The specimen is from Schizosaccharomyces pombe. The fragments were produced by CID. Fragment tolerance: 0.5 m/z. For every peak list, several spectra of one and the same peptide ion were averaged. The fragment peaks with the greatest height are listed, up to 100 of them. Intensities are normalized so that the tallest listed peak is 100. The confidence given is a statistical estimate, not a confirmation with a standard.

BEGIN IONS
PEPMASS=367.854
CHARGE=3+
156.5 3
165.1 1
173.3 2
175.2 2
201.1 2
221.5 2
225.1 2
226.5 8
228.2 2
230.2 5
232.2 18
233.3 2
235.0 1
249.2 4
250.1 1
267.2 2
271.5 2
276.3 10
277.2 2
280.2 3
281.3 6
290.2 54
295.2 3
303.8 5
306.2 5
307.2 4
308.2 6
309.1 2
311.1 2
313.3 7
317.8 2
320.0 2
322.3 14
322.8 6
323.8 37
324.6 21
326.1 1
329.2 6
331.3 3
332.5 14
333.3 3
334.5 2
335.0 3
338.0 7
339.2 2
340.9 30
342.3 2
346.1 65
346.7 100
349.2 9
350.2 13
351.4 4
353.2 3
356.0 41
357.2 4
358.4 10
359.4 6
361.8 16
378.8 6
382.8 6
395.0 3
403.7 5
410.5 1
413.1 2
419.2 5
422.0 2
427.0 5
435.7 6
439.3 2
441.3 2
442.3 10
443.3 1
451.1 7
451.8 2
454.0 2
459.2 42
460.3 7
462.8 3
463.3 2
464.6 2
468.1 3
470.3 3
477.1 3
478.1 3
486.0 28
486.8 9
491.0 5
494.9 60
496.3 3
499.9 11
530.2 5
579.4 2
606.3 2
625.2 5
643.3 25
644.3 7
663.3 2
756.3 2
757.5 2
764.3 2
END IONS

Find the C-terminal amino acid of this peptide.
Arginine, written R.

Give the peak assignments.
175.2 y1; 232.2 y2; 322.3 b6^2; 332.5 y6^2; 346.1 y3; 361.8 parent-H2O^3; 439.3 b4; 442.3 y8-H2O^2 or y4-NH3; 459.2 y4; 460.3 y4 iso1; 494.9 y9^2; 496.3 b5; 643.3 b6; 644.3 b6 iso1; 756.3 b7; 764.3 y7

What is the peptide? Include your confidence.
LSHTGM(+15.99)INGR (prob. 99%)

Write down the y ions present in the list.
y1, y2, y3, y4, y6, y7 and y9.